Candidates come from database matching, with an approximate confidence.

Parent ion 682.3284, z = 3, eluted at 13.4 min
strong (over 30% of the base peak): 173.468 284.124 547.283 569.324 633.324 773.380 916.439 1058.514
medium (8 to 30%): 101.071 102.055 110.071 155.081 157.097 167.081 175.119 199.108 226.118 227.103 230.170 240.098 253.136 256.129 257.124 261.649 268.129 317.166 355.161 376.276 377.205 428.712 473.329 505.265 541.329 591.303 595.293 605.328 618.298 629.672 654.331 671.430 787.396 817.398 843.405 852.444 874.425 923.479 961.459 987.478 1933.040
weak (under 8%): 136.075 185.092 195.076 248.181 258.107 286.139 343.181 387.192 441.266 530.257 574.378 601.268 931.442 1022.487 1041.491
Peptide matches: {"(tmt)-M(ox)QQPGEAPSTPEPSTSR": "90%"}
Modifications: a TMT 6/10/11-plex tag on the N-terminus and oxidation on M1 | Formula: C81[13C]4H138N23[15N]O32S | Calculated monoisotopic mass: 2043.9734 Da | Explained intensity: 71% | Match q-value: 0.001 | From protein: HECT-type E3 ubiquitin transferase (CTHT_0043540, G0S8V3) | Protein's organism: Chaetomium thermophilum | Residues the ladder does not order: P4-G5, P11-E12, P13-S16
Assignments:
175.119,y1
547.283,y5
773.380,y7
387.192,y7++
874.425,y8
961.459,y9
1058.514,y10
377.205,b1
505.265,b2
633.324,b3
787.396,b5
916.439,b6
987.478,b7
530.257,y5-NH3
428.712,y8-H2O++
1041.491,y10-NH3
441.266,b2-CH4SO
569.324,b3-CH4SO
852.444,b6-CH4SO
923.479,b7-CH4SO
605.328,a3
155.081,int. PG
157.097,int. PS-CO
167.081,int. PS-H2O
185.092,int. PS
199.108,int. TP
226.118,int. QP
227.103,int. PE
240.098,int. GEA-H2O
256.129,int. APS
257.124,int. QQ
258.107,int. GEA
268.129,int. PST-H2O
284.124,int. PGE
286.139,int. PST
355.161,int. PGEA
101.071,imm Q
102.055,imm E
230.170,tag ion

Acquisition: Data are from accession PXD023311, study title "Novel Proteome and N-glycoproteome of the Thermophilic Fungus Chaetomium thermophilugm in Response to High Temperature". Sample species: Thermochaetoides thermophila. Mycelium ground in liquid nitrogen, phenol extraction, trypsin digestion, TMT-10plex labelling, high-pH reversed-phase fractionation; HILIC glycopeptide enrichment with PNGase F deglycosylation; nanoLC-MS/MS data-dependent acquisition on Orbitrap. The digestion used trypsin. Instrument = Q Exactive Plus; fragmentation = HCD.